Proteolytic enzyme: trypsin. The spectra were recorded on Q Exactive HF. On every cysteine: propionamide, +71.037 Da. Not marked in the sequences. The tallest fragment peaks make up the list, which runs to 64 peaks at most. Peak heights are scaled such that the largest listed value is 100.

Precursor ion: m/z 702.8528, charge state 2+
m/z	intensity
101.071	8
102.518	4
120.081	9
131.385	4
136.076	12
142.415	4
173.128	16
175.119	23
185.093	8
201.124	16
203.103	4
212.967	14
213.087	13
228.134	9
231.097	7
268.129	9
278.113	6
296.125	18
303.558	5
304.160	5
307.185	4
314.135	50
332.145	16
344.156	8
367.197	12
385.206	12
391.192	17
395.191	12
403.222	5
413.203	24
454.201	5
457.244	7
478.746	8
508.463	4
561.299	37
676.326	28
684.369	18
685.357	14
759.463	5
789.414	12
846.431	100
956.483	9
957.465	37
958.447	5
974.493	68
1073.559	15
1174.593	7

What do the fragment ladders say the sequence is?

For precursor m/z 702.8528 and charge 2+: neutral mass 1403.691 Da.

y ladder, read from the C-terminal end, beginning with water plus a proton (19.018):
y1 175.119: +156.101 = R
y2 304.160: +129.041 = E
y3 391.192: +87.032 = S
y5 561.299: +170.107 = a mass that would fit A + V, or G + L/I
y6 676.326: +115.027 = D
y7 789.414: +113.088 = L/I
y8 846.431: +57.017 = G
y9 974.493: +128.062 = Q
y10 1073.559: +99.066 = V
y11 1174.593: +101.034 = T
From the last y ion to the whole peptide (MH+): 230.11 = a mass that would fit E + T, or M + V

The b series goes from the N-terminus, and its starting value is a proton (1.007):
b2 231.097: +230.090 = a mass that would fit E + T, or M + V
b3 332.145: +101.048 = T

What the steps support is [230.090 Da]TVQGLD[170.107 Da]SER; they leave the rest open. Read L as L or I.

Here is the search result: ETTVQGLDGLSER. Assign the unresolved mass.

ET weighs 230.090, for the gap of 230.090.
GL weighs 170.106, for the gap of 170.107.
Total: 1403.689 Da calculated, 1403.691 Da from the precursor.

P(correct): 99%
What each peak is: 175.119 (y1 +R), 304.160 (y2 +E), 391.192 (y3 +S), 561.299 (y5 +GL), 676.326 (y6 +D), 789.414 (y7 +L), 846.431 (y8 +G), 974.493 (y9 +Q), 1073.559 (y10 +V), 1174.593 (y11 +T), 231.097 (b2 +ET), 332.145 (b3 +T), 956.483 (y9-18), 957.465 (y9-17), 478.746 (y9-18^2), 213.087 (b2-18), 314.135 (b3-18), 413.203 (b4-18), 203.103 (a2), 173.128 (internal TV-28), 201.124 (internal TV), 228.134 (internal VQ), 101.071 (imm(Q))